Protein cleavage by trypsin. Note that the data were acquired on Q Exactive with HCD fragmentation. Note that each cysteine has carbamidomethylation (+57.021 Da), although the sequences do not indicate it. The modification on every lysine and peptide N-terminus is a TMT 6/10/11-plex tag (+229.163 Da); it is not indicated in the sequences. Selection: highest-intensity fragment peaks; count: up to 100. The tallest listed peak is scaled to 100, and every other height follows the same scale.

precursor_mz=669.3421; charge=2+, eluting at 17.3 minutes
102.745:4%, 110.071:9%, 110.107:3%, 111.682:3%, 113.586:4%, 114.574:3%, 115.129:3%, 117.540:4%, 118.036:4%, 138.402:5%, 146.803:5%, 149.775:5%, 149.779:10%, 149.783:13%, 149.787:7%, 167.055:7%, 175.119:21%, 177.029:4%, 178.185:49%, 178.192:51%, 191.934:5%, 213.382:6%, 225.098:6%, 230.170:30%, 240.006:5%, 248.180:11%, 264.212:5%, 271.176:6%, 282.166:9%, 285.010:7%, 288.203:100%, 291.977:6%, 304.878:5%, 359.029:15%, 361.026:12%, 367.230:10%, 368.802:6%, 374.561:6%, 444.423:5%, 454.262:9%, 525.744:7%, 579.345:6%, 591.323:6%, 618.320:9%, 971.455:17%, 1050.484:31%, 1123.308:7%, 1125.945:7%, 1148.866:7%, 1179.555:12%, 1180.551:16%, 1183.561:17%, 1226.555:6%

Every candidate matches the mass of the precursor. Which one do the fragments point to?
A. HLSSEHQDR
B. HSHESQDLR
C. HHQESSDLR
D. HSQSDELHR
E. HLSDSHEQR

It's B: HSHESQDLR. Totals of matched b and y ions: 3 for A, 9 for B, 6 for C, 4 for D and 3 for E.

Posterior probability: 0.98
Ion assignments: y2 = 288.203 | b7 = 1050.484 | cleaved tag = 230.170 | y1 = 175.119 | y8 = 971.455 | b1 = 367.230 | b2 = 454.262 | imm. H = 110.071 | y5 = 618.320 | b7++ = 525.744 | y2-NH3 = 271.176 | b3 = 591.323